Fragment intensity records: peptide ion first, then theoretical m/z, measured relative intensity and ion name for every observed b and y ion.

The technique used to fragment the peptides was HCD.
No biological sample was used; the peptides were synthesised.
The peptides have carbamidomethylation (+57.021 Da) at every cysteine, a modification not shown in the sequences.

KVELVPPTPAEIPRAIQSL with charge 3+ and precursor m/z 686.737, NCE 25
#1 132.102:10.7 y1
#2 219.134:41.6 y2
#3 228.171:1.6 b2
#4 333.713:8.9 b6++
#5 347.193:7.6 y3
#6 357.213:1.3 b3
#7 382.239:5.1 b7++
#8 392.737:8.2 y7++
#9 432.763:8.5 b8++
#10 449.279:2.2 y8++
#11 460.277:1.0 y4
#12 470.297:3.8 b4
#13 481.289:1.8 b9++
#14 513.801:0.7 y9++
#15 516.808:6.0 b10++
#16 569.366:100.0 b5
#17 581.329:18.1 b11++
#18 597.846:97.6 y11++
#19 637.871:19.2 b12++
#20 666.419:9.2 b6
#21 696.896:1.3 y13++
#22 745.422:52.7 y14++
#23 764.448:1.2 b14++
#24 784.468:92.2 y7
#25 799.967:3.1 b15++
#26 856.509:18.4 b16++
#27 864.519:64.9 b8
#28 897.552:11.9 y8
#29 920.538:46.4 b17++
#30 964.054:15.3 b18++
#31 1026.594:14.0 y9
#32 1032.609:2.3 b10
#33 1097.631:6.2 y10
#34 1161.651:12.2 b11
#35 1194.684:15.6 y11
#36 1274.735:2.9 b12
#37 1295.732:1.2 y12

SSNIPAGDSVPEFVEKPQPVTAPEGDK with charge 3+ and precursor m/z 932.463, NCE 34
#1 147.113:6.5 y1
#2 175.071:16.2 b2
#3 289.114:79.0 b3
#4 319.161:21.9 y3
#5 402.198:23.4 b4
#6 448.204:5.3 y4
#7 499.251:35.2 b5
#8 545.257:100.0 y5
#9 569.791:2.6 y11++
#10 570.288:3.3 b6
#11 616.294:26.0 y6
#12 633.838:3.3 y12++
#13 717.341:29.9 y7
#14 816.410:4.2 y8
#15 821.428:7.3 y15++
#16 885.949:2.5 y16++
#17 913.463:56.1 y9
#18 934.475:29.9 y17++
#19 984.010:2.8 y18++
#20 1027.526:3.1 y19++
#21 1041.521:3.0 y10
#22 1113.550:5.4 y21++
#23 1138.574:69.3 y11
#24 1197.595:11.5 y23++
#25 1266.669:16.1 y12
#26 1395.711:12.1 y13
#27 1494.780:7.1 y14
#28 1641.848:3.7 y15
#29 1770.891:2.3 y16
#30 1867.944:27.9 y17

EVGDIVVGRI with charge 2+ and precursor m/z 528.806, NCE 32
#1 132.102:2.1 y1
#2 229.118:13.0 b2
#3 272.184:0.8 y5++
#4 286.140:5.8 b3
#5 288.203:1.8 y2
#6 345.224:31.7 y3
#7 401.167:6.0 b4
#8 444.293:67.4 y4
#9 514.251:3.0 b5
#10 543.361:97.3 y5
#11 613.319:1.0 b6
#12 656.445:42.5 y6
#13 771.472:11.7 y7
#14 828.494:100.0 y8
#15 927.562:2.0 y9